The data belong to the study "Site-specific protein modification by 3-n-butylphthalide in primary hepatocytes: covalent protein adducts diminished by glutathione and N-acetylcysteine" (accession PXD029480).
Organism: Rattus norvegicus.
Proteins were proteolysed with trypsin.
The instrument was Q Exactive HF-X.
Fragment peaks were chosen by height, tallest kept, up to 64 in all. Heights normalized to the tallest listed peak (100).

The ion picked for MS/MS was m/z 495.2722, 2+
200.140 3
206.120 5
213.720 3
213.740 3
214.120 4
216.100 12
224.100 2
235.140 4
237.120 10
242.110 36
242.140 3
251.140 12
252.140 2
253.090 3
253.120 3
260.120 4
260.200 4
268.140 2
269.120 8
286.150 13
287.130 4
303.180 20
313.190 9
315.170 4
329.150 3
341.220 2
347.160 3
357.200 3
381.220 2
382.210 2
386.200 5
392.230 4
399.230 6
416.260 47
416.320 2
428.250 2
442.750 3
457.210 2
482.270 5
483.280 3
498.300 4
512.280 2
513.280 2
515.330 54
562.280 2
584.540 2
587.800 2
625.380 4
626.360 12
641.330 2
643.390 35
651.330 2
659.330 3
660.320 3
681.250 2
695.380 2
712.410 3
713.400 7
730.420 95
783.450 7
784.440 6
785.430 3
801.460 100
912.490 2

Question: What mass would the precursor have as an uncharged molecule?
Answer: 988.530 Da, where the mass equals 2 times (m/z − 1.00728).

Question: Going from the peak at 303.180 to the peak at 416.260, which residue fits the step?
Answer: Gap of 113.080 observed, consistent with residue mass 113.084 for leucine or isoleucine (L/I).

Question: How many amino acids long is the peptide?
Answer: 9 residues long.

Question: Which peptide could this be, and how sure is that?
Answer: STASQVLQR 0.99

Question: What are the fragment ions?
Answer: y2 (303.180), y3 (416.260), y4 (515.330), y5 (643.390), y6 (730.420), y7 (801.460), b3 (260.120), b4 (347.160), y2-NH3 (286.150), y3-NH3 (399.230), y4-NH3 (498.300), y5-NH3 (626.360), y6-H2O (712.410), y6-NH3 (713.400), y6-NH3(2+) (357.200), y7-H2O (783.450), y7-NH3 (784.440), y7-H2O(2+) (392.230), y8-H2O(2+) (442.750), b3-H2O (242.110), b4-H2O (329.150), b5-H2O (457.210), internal-SQ (216.100), internal-QVL (341.220), internal-SQVL (428.250)

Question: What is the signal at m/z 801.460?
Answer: The ion observed at m/z 801.460 is y7. It represents the last 7 residues (ASQVLQR), charge 1+.

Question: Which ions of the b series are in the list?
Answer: b3 and b4.

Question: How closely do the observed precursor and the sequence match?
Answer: The calculated m/z is 495.2724, so the error is -0.3 ppm.